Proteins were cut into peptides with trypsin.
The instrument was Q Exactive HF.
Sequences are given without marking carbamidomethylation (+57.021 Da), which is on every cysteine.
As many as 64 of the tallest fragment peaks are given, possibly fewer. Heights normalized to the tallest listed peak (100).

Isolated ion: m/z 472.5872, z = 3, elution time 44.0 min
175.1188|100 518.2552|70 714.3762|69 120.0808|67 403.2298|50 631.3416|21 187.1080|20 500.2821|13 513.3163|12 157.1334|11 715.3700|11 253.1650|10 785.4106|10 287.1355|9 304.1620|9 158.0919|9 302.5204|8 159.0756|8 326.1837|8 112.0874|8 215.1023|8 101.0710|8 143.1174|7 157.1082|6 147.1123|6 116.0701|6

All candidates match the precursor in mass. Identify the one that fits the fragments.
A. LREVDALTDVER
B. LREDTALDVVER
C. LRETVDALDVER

C - LRETVDALDVER. Looking at matched b and y ions, we get 4 for A, 3 for B and 8 for C.

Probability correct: 0.99
Fragment assignments:
mz,ion
112.0874,imm. R-NH3
157.1082,y1-H2O
158.0919,y1-NH3
175.1188,y1
187.1080,internal VD-CO
215.1023,internal VD
253.1650,b2-NH3
287.1355,y2-NH3
304.1620,y2
403.2298,y3
500.2821,b4
518.2552,y4
631.3416,y5
714.3762,b6
785.4106,b7